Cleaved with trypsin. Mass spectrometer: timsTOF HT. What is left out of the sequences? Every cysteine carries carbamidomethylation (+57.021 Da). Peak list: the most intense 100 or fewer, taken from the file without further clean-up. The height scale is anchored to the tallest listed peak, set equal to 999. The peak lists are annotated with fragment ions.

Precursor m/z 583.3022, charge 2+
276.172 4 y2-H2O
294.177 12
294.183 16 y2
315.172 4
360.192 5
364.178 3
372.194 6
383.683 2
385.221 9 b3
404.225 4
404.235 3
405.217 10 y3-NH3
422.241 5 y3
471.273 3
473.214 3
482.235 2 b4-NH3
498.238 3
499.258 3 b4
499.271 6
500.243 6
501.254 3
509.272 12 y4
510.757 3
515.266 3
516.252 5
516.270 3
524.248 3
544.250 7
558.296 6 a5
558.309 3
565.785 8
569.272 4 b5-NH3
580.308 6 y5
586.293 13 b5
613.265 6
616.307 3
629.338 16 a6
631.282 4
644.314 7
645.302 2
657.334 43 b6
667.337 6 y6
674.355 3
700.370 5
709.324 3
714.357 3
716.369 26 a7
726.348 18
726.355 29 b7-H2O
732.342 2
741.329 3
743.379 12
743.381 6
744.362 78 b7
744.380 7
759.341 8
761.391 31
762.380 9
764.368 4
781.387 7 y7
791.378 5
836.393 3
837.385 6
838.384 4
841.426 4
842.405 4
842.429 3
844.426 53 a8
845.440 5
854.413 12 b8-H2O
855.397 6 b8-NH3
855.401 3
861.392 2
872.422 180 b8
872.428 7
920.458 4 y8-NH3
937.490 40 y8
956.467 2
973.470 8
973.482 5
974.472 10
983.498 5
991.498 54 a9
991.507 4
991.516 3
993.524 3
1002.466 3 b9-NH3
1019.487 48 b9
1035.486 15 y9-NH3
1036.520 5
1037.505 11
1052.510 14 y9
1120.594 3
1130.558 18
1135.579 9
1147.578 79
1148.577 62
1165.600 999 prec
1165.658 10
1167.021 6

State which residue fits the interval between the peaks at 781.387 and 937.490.
The observed gap, 156.103, agrees with the residue mass of arginine (R), 156.101.

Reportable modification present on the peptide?
None to report.

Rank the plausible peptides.
#1 IDRNSASQFK, probability 99%